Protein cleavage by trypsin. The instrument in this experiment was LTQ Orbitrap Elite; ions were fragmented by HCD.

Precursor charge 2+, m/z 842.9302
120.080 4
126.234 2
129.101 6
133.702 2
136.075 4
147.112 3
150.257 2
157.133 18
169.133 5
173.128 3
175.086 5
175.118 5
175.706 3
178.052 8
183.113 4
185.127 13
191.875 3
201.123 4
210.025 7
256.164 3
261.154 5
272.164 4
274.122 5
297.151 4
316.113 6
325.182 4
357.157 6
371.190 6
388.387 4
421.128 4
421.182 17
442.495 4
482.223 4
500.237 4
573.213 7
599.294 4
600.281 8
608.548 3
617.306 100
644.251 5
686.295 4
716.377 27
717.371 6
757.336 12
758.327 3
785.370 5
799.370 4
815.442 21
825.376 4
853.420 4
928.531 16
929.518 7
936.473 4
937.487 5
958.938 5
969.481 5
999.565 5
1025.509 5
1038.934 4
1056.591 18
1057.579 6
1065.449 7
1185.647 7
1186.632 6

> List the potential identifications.
AIADEEGAIVVPVC[Carbamidomethyl]NK (99%)

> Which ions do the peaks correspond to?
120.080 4 unassigned
126.234 2 unassigned
129.101 6 y(1)-H2O
133.702 2 unassigned
136.075 4 unassigned
147.112 3 y(1)
150.257 2 unassigned
157.133 18 a(2)
169.133 5 unassigned
173.128 3 unassigned
175.086 5 unassigned
175.118 5 unassigned
175.706 3 unassigned
178.052 8 unassigned
183.113 4 unassigned
185.127 13 b(2)
191.875 3 unassigned
201.123 4 unassigned
210.025 7 unassigned
256.164 3 b(3)
261.154 5 y(2)
272.164 4 unassigned
274.122 5 unassigned
297.151 4 unassigned
316.113 6 int. ADE
325.182 4 unassigned
357.157 6 int. PVC[Carbamidomethyl]
371.190 6 b(4)
388.387 4 unassigned
421.128 4 unassigned
421.182 17 y(3)
442.495 4 unassigned
482.223 4 b(5)-H2O
500.237 4 b(5)
573.213 7 unassigned
599.294 4 unassigned
600.281 8 y(5)-NH3
608.548 3 unassigned
617.306 100 y(5)
644.251 5 unassigned
686.295 4 b(7)
716.377 27 y(6)
717.371 6 unassigned
757.336 12 b(8)
758.327 3 unassigned
785.370 5 unassigned
799.370 4 unassigned
815.442 21 y(7)
825.376 4 unassigned
853.420 4 unassigned
928.531 16 y(8)
929.518 7 unassigned
936.473 4 unassigned
937.487 5 unassigned
958.938 5 unassigned
969.481 5 b(10)
999.565 5 y(9)
1025.509 5 unassigned
1038.934 4 unassigned
1056.591 18 y(10)
1057.579 6 unassigned
1065.449 7 unassigned
1185.647 7 y(11)
1186.632 6 unassigned

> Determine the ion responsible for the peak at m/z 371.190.
m/z 371.190: b(4), the first 4 residues (AIAD), charge 1+.

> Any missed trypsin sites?
No.

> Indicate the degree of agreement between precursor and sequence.
The error is -2.6 ppm relative to the theoretical m/z of 842.9324.

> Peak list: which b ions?
b2, b3, b4, b5, b7, b8 and b10.